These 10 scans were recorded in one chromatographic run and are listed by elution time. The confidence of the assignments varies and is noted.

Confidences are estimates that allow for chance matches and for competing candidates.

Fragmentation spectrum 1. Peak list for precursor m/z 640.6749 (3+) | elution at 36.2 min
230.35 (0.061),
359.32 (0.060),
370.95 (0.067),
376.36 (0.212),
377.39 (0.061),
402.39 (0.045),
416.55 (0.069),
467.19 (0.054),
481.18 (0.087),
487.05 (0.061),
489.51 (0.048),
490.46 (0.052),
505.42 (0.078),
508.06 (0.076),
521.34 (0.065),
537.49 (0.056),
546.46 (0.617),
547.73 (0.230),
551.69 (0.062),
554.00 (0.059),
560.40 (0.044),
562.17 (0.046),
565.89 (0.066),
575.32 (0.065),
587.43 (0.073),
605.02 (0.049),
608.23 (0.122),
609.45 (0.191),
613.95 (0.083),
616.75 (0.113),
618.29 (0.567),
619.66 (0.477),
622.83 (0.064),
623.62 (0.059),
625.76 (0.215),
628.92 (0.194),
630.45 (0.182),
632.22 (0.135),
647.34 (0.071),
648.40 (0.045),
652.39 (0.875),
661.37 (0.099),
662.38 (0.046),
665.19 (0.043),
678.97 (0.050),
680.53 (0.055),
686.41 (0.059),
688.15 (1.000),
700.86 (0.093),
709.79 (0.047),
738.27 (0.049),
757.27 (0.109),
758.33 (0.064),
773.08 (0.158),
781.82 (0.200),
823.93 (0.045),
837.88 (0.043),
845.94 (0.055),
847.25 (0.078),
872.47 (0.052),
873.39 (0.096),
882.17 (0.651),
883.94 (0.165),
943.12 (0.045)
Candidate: [TMT6plex]-ESGN[Deamidated]GRELGEDGLK[TMT6plex] 90%
Formula: C74[13C]8H136N20[15N]2O30; Protein: Aldehyde dehydrogenase X, mitochondrial (ALDH1B1, P30837); Species: Homo sapiens
Interpreted peaks: y(1) = 376.36 | y(1) M+1 = 377.39 | y(7)^2+ or b(7)^2+ = 481.18 | y(2) = 489.51 | y(3) = 546.46 | b(9)^2+ = 565.89 | b(4) = 618.29 | b(10)^2+ = 630.45 | y(4) = 661.37 | y(4) M+1 = 662.38 | b(11)^2+ = 688.15 | y(11)-17^2+ or y(11)-18^2+ = 700.86 | b(13)^2+ = 773.08 | y(13)^2+ = 781.82

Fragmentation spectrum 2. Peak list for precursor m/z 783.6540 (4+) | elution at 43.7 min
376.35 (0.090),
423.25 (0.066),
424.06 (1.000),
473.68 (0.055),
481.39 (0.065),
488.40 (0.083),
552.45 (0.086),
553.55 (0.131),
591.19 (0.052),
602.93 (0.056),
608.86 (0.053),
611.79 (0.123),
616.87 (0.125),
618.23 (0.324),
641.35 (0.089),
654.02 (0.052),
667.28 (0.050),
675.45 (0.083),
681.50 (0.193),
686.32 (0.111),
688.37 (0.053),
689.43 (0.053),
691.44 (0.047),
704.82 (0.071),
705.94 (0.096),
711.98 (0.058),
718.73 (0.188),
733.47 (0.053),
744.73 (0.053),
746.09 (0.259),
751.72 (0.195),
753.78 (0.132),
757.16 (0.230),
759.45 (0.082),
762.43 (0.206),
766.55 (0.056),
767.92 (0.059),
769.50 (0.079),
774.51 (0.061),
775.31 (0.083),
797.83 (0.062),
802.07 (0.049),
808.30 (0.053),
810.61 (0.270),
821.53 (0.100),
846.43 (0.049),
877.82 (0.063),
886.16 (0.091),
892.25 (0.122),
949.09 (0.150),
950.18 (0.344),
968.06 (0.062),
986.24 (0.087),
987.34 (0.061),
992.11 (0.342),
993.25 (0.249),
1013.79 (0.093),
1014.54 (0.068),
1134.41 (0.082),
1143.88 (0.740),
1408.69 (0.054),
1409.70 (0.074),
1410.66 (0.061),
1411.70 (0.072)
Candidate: [TMT6plex]-K[TMT6plex]EEEEEEEEYDEGSN[Deamidated]LK[TMT6plex]K[TMT6plex] 98%
Formula: C123[13C]16H219N25[15N]4O51; Protein: Malectin (MLEC, Q14165); Species: Homo sapiens
Interpreted peaks: y(1) = 376.35 | b(3)^2+ = 423.25 | y(3)^2+ = 424.06 | y(4)^2+ = 481.39 | b(5)^2+ = 552.45 | y(6)^2+ = 553.55 | y(11)^3+ = 591.19 | b(6)^2+ = 616.87 | y(7)^2+ = 618.23 | y(8)^2+ = 675.45 | b(7)^2+ = 681.50 | a(2) = 688.37 | y(2) = 733.47 | b(8)^2+ = 746.09 | y(9)^2+ = 757.16 | b(9)^2+ = 810.61 | y(10)^2+ = 821.53 | y(3) = 846.43 | y(11)^2+ = 886.16 | b(10)^2+ = 892.25 | b(12)^2+ = 1013.79 | b(15)-18^2+ = 1134.41 | b(15)^2+ or y(15)^2+ = 1143.88

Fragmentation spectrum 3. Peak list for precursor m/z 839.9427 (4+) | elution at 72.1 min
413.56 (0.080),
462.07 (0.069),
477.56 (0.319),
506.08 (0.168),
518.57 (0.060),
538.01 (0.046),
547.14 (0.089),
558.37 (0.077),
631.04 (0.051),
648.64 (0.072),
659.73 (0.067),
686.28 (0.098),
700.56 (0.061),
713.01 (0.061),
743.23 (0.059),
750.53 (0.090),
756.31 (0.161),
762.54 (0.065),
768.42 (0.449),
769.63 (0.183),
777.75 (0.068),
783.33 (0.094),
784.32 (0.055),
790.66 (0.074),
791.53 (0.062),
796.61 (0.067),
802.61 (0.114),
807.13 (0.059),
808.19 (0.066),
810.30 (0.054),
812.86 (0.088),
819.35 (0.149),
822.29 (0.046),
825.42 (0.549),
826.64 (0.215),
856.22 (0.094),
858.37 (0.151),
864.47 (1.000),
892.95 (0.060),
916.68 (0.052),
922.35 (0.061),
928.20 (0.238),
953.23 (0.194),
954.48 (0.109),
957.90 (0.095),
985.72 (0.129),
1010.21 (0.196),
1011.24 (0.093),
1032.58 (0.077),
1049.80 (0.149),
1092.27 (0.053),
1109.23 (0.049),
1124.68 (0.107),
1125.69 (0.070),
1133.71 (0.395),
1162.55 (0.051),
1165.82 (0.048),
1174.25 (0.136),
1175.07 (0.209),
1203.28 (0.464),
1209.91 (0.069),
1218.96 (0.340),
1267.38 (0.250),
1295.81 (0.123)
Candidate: [TMT6plex]-GLTGPIGPP[Oxidation]GP[Oxidation]AGANGEK[TMT6plex]GEVGPP[Oxidation]GPAGSAGAR 25%
Interpreted peaks: y(11)^2+ = 477.56 | b(4) = 558.37 | y(8) = 686.28 | y(9) = 743.23 | b(6)-18 = 750.53 | b(6) = 768.42 | b(7) = 825.42 | y(10) = 856.22 | b(8) = 922.35 | y(11) = 953.23 | y(12) = 1010.21 | y(12) M+1 = 1011.24 | b(20)^2+ = 1124.68 | b(21)^2+ = 1174.25

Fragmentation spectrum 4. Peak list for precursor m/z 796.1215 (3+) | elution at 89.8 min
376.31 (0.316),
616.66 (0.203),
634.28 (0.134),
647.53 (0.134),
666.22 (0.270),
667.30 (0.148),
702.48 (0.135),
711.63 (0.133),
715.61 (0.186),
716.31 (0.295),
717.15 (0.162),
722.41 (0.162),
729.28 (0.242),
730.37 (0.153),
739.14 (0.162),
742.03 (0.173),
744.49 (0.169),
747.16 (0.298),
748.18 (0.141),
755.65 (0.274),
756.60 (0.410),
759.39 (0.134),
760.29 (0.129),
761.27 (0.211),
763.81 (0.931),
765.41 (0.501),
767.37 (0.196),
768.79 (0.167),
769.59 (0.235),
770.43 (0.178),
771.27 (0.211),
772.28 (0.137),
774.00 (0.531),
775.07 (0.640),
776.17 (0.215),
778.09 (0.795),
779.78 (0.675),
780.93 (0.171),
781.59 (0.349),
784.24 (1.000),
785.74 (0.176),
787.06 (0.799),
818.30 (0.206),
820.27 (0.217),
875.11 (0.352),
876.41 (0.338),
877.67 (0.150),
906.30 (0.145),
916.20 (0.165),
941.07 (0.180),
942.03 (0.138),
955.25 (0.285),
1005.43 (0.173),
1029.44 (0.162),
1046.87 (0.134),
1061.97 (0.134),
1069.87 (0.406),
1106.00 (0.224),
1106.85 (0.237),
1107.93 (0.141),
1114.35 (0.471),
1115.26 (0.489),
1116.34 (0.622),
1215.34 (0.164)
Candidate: [TMT6plex]-LC[Carbamidomethyl]EQDK[TMT6plex]VVHALEEK[TMT6plex] as its M+1 isotope 99%
Formula: C96[13C]12H180N23[15N]3O31S; Protein: Pleckstrin homology domain-containing family A member 5 (PLEKHA5, Q9HAU0); Species: Homo sapiens
Interpreted peaks: y(1) = 376.31 | b(6)^2+ = 616.66 | y(3) = 634.28 | b(7)^2+ = 666.22 | b(8)^2+ = 715.61 | y(4)-18 = 729.28 | y(4) = 747.16 | y(4) M+1 = 748.18 | y(9)^2+ = 755.65 | b(9)^2+ = 784.24 | y(5) = 818.30 | b(5) = 875.11 | b(11)^2+ = 876.41 | y(11)^2+ = 877.67 | b(12)^2+ = 941.07 | y(6) = 955.25 | b(13)^2+ = 1005.43 | b(6)-17 = 1215.34

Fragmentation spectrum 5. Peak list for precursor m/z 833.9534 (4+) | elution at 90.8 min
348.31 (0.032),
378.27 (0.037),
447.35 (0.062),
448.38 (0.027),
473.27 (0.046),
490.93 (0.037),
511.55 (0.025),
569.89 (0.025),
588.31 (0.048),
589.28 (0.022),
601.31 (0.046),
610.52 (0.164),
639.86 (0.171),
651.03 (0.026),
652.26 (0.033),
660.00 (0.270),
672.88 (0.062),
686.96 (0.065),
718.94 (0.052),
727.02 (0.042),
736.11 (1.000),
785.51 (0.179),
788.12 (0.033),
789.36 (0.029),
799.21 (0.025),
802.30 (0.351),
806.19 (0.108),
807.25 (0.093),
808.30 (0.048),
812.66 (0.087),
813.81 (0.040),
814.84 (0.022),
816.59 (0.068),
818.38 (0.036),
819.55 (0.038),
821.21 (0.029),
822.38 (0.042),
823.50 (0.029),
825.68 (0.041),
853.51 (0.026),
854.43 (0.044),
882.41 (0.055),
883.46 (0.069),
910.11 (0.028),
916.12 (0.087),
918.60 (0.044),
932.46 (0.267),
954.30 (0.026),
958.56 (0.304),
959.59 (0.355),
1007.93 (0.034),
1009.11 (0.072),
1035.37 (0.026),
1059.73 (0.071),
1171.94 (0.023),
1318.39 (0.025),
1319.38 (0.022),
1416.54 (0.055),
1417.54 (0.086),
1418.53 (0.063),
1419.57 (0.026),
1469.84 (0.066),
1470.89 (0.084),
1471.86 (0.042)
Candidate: [TMT6plex]-ENDMSPSNNVVPIHVPPTTENK[TMT6plex]PK[TMT6plex] as its M+1 isotope 35% / [TMT6plex]-ENDMSPSNN[Deamidated]VVPIHVPPTTENK[TMT6plex]PK[TMT6plex] 20% / [TMT6plex]-ENDMSPSN[Deamidated]NVVPIHVPPTTENK[TMT6plex]PK[TMT6plex] 20% / [TMT6plex]-EN[Deamidated]DMSPSNNVVPIHVPPTTENK[TMT6plex]PK[TMT6plex] 10%
Protein: Ras-related protein Rab-11A (RAB11A, P62491); Species: Homo sapiens
Interpreted peaks for the first candidate: b(3) = 588.31 | b(3) M+1 = 589.28 | b(5) = 806.19 | y(3)-18 = 812.66 | b(14)^2+ = 882.41 | y(12)^2+ = 910.11 | b(15)^2+ = 932.46 | y(13)^2+ = 958.56 | y(14)^2+ = 1007.93 | b(11) = 1416.54

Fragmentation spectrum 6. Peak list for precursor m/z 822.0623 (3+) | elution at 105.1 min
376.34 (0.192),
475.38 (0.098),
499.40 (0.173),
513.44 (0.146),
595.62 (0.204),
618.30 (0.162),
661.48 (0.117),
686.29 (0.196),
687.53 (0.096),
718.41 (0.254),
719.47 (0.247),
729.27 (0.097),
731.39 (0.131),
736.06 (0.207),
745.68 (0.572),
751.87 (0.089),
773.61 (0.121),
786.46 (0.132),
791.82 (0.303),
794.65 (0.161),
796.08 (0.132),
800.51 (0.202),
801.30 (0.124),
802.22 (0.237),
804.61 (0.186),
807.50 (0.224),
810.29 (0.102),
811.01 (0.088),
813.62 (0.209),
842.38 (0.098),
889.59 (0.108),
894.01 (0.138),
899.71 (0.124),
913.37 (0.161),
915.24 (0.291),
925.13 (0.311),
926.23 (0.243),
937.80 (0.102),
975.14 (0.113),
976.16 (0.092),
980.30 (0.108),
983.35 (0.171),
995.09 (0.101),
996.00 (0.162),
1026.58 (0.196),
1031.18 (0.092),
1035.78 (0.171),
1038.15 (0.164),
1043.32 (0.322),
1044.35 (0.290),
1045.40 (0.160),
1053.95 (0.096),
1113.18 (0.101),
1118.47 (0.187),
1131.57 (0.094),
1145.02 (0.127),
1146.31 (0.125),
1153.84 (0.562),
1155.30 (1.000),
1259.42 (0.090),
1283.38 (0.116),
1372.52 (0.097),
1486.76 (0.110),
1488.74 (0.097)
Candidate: [TMT6plex]-FQMTQEVVC[Carbamidomethyl]DEC[Carbamidomethyl]PNVK[TMT6plex] with a sodium ion in place of a proton (+21.982 Da); the site is not settled 90%
Protein: DnaJ homolog subfamily B member 11 (DNAJB11, Q9UBS4); Species: Homo sapiens
Interpreted peaks: y(1) = 376.34 | y(2) = 475.38 | b(3)-18 = 618.30 | y(9)^2+ or y(4) = 686.29 | y(10)^2+ = 736.06 | b(10)^2+ = 745.68 | y(11)-18^2+ or y(11)-17^2+ = 791.82 | y(11)^2+ = 800.51 | y(13)^2+ = 915.24 | y(14)^2+ = 980.30

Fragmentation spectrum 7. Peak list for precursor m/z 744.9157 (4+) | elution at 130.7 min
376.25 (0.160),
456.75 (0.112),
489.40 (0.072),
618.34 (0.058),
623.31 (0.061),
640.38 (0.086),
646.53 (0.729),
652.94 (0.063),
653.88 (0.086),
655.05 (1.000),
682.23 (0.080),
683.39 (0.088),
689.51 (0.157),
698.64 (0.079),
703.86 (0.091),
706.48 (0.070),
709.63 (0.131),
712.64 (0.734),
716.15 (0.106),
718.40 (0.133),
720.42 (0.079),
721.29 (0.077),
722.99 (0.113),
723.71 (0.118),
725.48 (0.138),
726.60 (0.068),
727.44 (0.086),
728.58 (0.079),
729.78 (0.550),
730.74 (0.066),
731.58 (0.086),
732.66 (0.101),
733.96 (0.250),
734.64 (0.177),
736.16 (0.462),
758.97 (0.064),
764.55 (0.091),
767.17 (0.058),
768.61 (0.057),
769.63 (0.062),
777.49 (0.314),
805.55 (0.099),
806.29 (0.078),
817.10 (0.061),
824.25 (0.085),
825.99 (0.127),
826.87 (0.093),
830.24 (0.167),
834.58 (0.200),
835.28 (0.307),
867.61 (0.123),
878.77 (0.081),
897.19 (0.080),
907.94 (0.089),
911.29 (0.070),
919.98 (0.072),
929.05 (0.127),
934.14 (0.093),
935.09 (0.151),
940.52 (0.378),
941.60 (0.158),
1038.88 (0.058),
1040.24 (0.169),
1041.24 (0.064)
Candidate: unidentified

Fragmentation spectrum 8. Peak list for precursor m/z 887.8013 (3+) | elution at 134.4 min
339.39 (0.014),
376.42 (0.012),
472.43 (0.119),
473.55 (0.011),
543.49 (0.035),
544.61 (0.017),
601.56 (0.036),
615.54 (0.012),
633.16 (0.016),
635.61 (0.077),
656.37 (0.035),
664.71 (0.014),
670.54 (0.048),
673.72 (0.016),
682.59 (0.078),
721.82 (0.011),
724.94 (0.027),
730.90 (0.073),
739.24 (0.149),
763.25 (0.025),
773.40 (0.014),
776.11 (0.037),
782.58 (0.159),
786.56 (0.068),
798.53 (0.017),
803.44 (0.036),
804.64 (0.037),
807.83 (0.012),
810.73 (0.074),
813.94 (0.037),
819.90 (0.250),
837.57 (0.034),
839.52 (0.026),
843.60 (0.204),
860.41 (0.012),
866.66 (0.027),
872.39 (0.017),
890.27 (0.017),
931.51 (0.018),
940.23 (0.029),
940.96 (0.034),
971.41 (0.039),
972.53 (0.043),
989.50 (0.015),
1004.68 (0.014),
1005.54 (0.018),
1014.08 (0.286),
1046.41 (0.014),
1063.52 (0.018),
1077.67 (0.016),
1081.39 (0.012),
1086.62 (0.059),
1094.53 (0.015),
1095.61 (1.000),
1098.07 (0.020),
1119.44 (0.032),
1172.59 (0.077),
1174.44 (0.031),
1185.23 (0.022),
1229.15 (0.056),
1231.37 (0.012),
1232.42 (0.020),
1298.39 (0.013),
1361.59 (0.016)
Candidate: [TMT6plex]-K[TMT6plex]DLYANTVLSGGTTM[Oxidation]YPGIAD 99%
Formula: C112[13C]8H191N25[15N]2O38S; Cleavage: one end was not made by the enzyme
Interpreted peaks: y(5) = 472.43 | y(5) M+1 = 473.55 | y(6) = 635.61 | b(8)^2+ = 682.59 | b(9)^2+ = 739.24 | y(7) = 782.58 | b(12)^2+ = 839.52 | b(14)^2+ = 940.96 | b(15)^2+ = 1014.08 | b(16)^2+ = 1095.61

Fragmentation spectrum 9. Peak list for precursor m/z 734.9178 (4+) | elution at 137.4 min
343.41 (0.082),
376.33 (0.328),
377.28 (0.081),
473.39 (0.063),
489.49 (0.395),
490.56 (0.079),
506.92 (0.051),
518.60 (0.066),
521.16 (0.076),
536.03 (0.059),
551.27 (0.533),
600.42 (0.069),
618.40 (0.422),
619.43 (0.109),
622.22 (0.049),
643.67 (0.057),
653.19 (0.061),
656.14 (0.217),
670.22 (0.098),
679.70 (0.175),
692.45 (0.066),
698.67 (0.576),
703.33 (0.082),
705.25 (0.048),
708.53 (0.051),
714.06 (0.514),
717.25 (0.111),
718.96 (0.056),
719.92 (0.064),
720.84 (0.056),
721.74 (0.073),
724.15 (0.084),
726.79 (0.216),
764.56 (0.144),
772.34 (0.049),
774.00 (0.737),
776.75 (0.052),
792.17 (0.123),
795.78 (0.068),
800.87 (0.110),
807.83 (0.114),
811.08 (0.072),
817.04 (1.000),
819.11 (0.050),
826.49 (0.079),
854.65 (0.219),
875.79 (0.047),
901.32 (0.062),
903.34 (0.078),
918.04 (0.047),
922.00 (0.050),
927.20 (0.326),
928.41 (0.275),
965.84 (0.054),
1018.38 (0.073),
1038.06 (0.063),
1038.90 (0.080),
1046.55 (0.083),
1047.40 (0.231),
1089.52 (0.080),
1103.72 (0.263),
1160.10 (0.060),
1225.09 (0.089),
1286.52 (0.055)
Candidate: [TMT6plex]-IVSRPEELREDD[Dehydrated]VGTGAGLLEIK[TMT6plex] 40% / [TMT6plex]-IVSRPEELRED[Dehydrated]DVGTGAGLLEIK[TMT6plex] 30% / [TMT6plex]-IVSRPEELREDDVGT[Dehydrated]GAGLLEIK[TMT6plex] 10%
Interpreted peaks for the first candidate: b(1) or b(4)^2+ = 343.41 | y(1) = 376.33 | y(1) M+1 = 377.28 | y(2) = 489.49 | y(2) M+1 = 490.56 | b(12)^3+ = 551.27 | y(3)-18 = 600.42 | y(3) = 618.40 | y(3) M+1 = 619.43 | b(17)^3+ = 679.70 | y(12)^2+ = 692.45 | b(18)^3+ = 698.67 | b(10)^2+ = 719.92 | b(5)-18 = 764.56 | b(20)^3+ = 774.00 | b(21)^3+ or b(12)-18^2+ = 817.04 | b(22)^3+ = 854.65 | b(13)^2+ = 875.79 | b(18)^2+ = 1047.40 | b(19)^2+ = 1103.72 | b(20)^2+ = 1160.10 | b(21)^2+ = 1225.09

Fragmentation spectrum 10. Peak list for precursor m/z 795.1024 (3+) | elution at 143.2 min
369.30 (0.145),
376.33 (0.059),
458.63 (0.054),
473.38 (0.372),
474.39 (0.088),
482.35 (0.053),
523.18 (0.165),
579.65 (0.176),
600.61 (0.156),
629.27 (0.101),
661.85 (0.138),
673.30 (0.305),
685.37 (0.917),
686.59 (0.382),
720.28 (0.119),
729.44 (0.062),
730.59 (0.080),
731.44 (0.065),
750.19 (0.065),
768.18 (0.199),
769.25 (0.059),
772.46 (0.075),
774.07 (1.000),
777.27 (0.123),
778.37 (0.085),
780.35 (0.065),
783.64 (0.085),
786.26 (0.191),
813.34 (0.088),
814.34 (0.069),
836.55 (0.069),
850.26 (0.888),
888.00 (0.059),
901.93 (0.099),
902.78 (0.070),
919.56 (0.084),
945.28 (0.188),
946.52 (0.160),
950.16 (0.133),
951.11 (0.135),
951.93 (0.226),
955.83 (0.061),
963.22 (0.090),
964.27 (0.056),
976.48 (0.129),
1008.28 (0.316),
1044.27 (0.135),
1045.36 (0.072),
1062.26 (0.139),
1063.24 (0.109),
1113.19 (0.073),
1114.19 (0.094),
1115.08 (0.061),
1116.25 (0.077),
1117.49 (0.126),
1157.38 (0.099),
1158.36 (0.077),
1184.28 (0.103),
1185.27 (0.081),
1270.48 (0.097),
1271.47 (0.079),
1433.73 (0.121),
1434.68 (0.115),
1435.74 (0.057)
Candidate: [TMT6plex]-VTEGLTDVILYHQPDD[Dehydrated]K[TMT6plex] 85% / [TMT6plex]-VTEGLTDVILYHQPD[Dehydrated]DK[TMT6plex] 5%
Formula: C102[13C]8H173N23[15N]2O33; Protein: Heterogeneous nuclear ribonucleoprotein Q (SYNCRIP, O60506); Species: Homo sapiens
Interpreted peaks for the first candidate: y(1) = 376.33 | y(2) = 473.38 | y(2) M+1 = 474.39 | b(8)^2+ = 523.18 | b(9)^2+ = 579.65 | y(4) = 685.37 | y(10)^2+ = 720.28 | b(5) = 729.44 | b(12)^2+ = 786.26 | y(5) = 813.34 | b(13)^2+ = 850.26 | b(7) = 945.28 | y(6) = 950.16 | b(15)^2+ = 955.83 | b(8) = 1044.27 | b(8) M+1 = 1045.36 | b(9) = 1157.38 | b(9) M+1 = 1158.36 | b(10) = 1270.48 | b(10) M+1 = 1271.47 | b(11) = 1433.73 | b(11) M+1 = 1434.68

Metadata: Biological source: Homo sapiens. Recorded for this sample: run type: fraction series; material: hiPSC-derived pancreatic endocrine cells and adult pancreatic islets (mixed in TMT pool); extract: basic pH reversed-phase peptide fraction. Peptides were generated by digestion with trypsin. MS/MS on Orbitrap Fusion, fragmentation by CID. Fragment m/z values are accurate only to about 0.5.